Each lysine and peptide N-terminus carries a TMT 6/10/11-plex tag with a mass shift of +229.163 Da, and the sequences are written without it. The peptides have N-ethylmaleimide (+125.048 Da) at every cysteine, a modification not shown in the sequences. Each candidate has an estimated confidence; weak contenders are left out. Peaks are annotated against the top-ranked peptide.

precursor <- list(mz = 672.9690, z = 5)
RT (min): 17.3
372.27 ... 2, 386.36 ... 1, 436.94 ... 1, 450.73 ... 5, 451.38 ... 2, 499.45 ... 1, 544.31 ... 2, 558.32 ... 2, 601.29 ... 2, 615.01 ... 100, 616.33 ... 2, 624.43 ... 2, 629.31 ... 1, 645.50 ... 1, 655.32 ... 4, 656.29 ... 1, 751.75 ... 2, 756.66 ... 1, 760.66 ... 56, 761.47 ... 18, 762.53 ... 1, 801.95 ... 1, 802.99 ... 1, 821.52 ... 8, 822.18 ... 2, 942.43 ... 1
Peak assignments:
760.66  y14^2+
821.52  y23^3+
450.73  b5^2+
615.01  b14^3+
624.43  b3-H2O
Assignment: QRQEEPPPGPQRPDPPASAAAGPGNPKR
Confidence in the match: 90%
Competing matches: none close
Modified residues: only the fixed ones; Elemental formula: C139[13C]8H236N44[15N]2O44; Theoretical neutral mass: 3359.7853 Da; Error: +6.9 ppm; Intensity explained: 77%; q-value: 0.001; Organism: Mus musculus; Observed mass: 3359.809 Da

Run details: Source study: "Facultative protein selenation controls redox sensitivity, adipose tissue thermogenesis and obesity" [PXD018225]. The material is from Mus musculus. Digestion protease: trypsin. Recorded with CID fragmentation (instrument: LTQ Orbitrap Velos). Fragment masses are of low resolution, good to about 0.5 m/z.